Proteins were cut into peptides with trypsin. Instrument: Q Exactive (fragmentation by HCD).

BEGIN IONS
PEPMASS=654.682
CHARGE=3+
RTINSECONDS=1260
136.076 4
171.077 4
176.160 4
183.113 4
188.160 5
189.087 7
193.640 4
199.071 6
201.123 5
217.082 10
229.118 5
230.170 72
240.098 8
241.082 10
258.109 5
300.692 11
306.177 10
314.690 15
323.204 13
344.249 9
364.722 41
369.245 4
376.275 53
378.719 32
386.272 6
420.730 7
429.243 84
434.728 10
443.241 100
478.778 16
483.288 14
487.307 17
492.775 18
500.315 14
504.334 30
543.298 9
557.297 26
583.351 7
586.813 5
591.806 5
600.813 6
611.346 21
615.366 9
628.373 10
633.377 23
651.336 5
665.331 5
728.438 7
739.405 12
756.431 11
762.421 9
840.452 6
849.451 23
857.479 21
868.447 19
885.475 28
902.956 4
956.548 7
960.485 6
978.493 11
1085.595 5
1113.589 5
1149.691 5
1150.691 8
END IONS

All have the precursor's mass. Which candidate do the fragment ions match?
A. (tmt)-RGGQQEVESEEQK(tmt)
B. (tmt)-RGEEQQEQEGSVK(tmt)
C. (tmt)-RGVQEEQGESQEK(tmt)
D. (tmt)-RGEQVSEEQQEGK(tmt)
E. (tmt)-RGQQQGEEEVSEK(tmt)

Option A: (tmt)-RGGQQEVESEEQK(tmt). Tally of matched b and y ions: 20 for A, 3 for B, 8 for C, 3 for D and 3 for E.

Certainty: very high
Fragment ions:
internal-ES-CO	189.087
b1^2	193.640
internal-ES-H2O	199.071
internal-EV-CO	201.123
internal-ES	217.082
internal-EV	229.118
tag ion	230.170
internal-QE-H2O	240.098
internal-QE	258.109
b4-NH3^2	306.177
b4^2	314.690
y1	376.275
b5^2	378.719
b1	386.272
b6-NH3^2	434.728
b6^2	443.241
b3-NH3	483.288
y2-NH3	487.307
b7^2	492.775
b3	500.315
y2	504.334
b8^2	557.297
b9-H2O^2	591.806
b9^2	600.813
b4-NH3	611.346
y3-H2O	615.366
b4	628.373
y3	633.377
b10^2	665.331
a5	728.438
b5-NH3	739.405
b5	756.431
y4	762.421
y5	849.451
a6	857.479
b6-NH3	868.447
b6	885.475
y6-H2O	960.485
y6	978.493
a8	1085.595
b8	1113.589